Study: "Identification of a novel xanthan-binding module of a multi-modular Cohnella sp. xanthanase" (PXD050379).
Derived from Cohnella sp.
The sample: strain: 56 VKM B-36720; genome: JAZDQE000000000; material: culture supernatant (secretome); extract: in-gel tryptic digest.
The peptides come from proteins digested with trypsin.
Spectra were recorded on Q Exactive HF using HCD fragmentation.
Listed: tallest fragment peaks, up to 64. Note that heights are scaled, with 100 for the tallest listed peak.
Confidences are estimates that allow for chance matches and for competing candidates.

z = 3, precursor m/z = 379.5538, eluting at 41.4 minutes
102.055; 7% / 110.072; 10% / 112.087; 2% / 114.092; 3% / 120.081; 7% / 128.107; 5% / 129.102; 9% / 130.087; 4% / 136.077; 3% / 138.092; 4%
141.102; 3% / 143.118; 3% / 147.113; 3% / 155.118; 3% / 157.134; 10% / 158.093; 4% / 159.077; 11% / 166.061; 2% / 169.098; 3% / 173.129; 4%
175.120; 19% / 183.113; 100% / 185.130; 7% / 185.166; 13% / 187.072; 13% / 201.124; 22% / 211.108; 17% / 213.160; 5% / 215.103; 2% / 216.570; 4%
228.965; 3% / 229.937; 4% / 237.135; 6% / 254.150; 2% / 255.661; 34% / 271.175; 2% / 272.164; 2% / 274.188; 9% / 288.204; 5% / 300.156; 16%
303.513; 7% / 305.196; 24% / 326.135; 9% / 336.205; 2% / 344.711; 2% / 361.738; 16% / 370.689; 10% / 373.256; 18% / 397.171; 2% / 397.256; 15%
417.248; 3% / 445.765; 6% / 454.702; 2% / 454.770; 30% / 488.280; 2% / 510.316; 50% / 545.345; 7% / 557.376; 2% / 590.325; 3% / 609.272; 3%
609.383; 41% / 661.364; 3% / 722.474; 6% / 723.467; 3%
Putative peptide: EVDAIVHVVR
Chance of being right: 99%
PTMs: none | Theoretical neutral mass: 1135.6350 Da | Cleavages seen: 8 of 9 | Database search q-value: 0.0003 | Neutral mass: 1135.640 Da | Residues the ladder does not order: E1-V2
Fragment ions: 102.055: a(1)+; 110.072: immonium H; 112.087: immonium R-NH3; 157.134: int AI-CO; 158.093: y(1)-NH3+; 159.077: int DA-CO; 175.120: y(1)+; 185.130: int AI; 185.166: int IV-CO; 187.072: int DA; 201.124: a(2)+; 211.108: b(2)-H2O+; 213.160: int IV; 215.103: int VD; 237.135: int VH; 255.661: y(4)++; 274.188: y(2)+; 300.156: int DAI; 303.513: y(8)+++; 305.196: y(5)++; 326.135: b(3)-H2O+; 336.205: int VHV; 361.738: y(6)++; 373.256: y(3)+; 397.171: b(4)-H2O+; 397.256: y(7)++; 445.765: y(8)-H2O++; 454.770: y(8)++; 510.316: y(4)+; 609.383: y(5)+; 722.474: y(6)+